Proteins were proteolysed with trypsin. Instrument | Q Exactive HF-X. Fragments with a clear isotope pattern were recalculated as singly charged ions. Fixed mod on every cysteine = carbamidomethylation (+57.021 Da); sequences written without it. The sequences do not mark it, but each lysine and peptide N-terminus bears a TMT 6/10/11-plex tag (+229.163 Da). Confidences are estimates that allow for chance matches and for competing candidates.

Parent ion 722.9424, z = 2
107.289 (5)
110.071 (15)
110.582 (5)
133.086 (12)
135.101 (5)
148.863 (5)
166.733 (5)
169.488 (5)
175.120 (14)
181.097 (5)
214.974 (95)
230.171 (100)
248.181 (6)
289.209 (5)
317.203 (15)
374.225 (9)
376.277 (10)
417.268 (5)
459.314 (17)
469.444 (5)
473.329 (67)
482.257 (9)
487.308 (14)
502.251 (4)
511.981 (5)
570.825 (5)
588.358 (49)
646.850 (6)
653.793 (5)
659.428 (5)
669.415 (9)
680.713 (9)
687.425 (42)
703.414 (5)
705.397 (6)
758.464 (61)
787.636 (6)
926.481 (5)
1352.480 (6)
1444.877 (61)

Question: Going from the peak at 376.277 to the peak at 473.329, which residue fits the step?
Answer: The gap amounts to 97.052; the matching residue is proline (P) at residue mass 97.053.

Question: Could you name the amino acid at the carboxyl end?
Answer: Lysine, symbol K.

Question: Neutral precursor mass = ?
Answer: 1443.870 Da; that is (m/z − 1.00728) times 2.

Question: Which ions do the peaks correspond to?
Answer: intact tag 230.17, y2 473.33, y5 758.46, parent 1444.88, b4 588.36, b5 687.43, a3 459.31, b1 317.20, b3 487.31, y1 376.28, b2 374.23, b5-H2O 669.42, a1 289.21, a5 659.43

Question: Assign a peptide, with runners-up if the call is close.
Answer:
1. SGLTVPTSPK (99%)

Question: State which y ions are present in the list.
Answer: y1, y2 and y5.